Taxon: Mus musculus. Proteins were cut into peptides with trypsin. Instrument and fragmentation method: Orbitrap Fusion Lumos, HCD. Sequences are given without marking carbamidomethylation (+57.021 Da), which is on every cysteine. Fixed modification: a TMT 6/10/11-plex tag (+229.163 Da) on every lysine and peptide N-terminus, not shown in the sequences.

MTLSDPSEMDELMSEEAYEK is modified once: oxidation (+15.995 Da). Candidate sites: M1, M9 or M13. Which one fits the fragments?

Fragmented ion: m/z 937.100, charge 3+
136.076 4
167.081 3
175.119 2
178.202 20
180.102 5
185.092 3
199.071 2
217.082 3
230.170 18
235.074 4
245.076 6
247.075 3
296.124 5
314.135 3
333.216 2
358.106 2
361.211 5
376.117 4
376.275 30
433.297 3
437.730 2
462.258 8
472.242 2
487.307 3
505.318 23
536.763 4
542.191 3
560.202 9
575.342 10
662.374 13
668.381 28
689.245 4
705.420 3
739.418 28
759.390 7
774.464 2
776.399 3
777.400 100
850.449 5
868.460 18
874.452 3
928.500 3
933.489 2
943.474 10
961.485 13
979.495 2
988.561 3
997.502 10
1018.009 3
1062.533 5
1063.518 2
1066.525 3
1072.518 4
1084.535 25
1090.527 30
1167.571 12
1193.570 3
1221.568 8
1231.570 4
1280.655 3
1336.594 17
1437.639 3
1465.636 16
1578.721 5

Evidence: b9 at 1221.568, b10 at 1336.594 and b11 at 1465.636. Fits M13. Does not fit M9. The fragment evidence, b5 at 777.400, b8 at 1090.527 and b10 at 1336.594, agrees with M13 but not with M1. Answer: M13 (MTLSDPSEMDELM(+15.99)SEEAYEK).

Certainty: very high
Fragment annotation:
  136.076 immonium Y
  167.081 int PS-18
  185.092 int PS
  199.071 int SE-18
  217.082 int SE
  230.170 cleaved tag
  235.074 int M(+15.99)S
  245.076 int DE
  247.075 int MD
  296.124 int PSE-18
  314.135 int PSE
  333.216 a1
  358.106 int EMD-18
  361.211 b1
  376.117 int EMD
  376.275 y1
  462.258 b2
  487.307 y2-18
  505.318 y2
  560.202 int PSEMD
  575.342 b3
  662.374 b4
  668.381 y3
  689.245 int PSEMDE
  739.418 y4
  759.390 b5-18
  777.400 b5
  850.449 y5-18
  868.460 y5
  874.452 b6
  933.489 a7
  943.474 b7-18
  961.485 b7
  979.495 y6-18
  997.502 y6
  1062.533 a8
  1066.525 y7-18
  1072.518 b8-18
  1084.535 y7
  1090.527 b8
  1167.571 y8-64
  1193.570 a9
  1221.568 b9
  1231.570 y8
  1280.655 y9-64
  1336.594 b10
  1437.639 a11
  1465.636 b11
  1578.721 b12